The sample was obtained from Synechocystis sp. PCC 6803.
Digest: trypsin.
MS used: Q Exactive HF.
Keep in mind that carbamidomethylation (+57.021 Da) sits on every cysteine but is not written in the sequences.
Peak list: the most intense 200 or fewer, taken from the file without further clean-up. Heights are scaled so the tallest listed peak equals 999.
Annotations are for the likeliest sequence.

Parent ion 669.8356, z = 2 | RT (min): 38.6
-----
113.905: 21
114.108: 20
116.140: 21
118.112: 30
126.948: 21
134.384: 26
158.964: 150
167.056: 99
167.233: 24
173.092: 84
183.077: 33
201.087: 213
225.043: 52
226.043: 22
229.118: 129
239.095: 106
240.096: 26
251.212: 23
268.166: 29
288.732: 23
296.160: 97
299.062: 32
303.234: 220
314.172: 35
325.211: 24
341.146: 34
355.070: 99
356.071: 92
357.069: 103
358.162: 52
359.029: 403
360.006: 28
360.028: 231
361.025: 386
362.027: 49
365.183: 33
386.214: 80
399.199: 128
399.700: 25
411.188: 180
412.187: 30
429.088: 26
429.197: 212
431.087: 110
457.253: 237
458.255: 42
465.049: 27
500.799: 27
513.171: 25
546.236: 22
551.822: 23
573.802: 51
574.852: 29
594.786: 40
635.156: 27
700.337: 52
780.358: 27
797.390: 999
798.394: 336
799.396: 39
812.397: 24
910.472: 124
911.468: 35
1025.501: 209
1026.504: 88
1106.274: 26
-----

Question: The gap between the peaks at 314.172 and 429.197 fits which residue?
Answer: The spacing comes out at 115.025. That corresponds to aspartate (D), residue mass 115.027.

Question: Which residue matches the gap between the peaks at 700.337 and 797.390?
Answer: Gap: 97.053 | Match: proline (P) | Residue mass: 97.053

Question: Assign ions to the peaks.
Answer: 173.092 a2, 183.077 b2-H2O, 201.087 b2, 229.118 int(ID), 296.160 b3-H2O, 314.172 b3, 341.146 int(PQD), 386.214 y3, 399.199 y7²⁺, 399.700 y7²⁺ 13C, 411.188 b4-H2O, 412.187 b4-H2O 13C, 429.197 b4, 457.253 y4, 458.255 y4 13C, 700.337 y6, 780.358 y7-NH3, 797.390 y7, 798.394 y7 13C, 799.396 y7 13C2, 910.472 y8, 911.468 y8 13C, 1025.501 y9, 1026.504 y9 13C

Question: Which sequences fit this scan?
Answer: EAIDLPQDAPNR (0.99)

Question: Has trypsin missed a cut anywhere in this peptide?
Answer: No.

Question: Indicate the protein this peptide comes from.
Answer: Photosystem II lipoprotein Psb27 (psb27, P74367), residues 48 to 59.

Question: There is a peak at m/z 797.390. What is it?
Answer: Assignment for m/z 797.390: y7, i.e. the last 7 residues (PQDAPNR), charge 1+.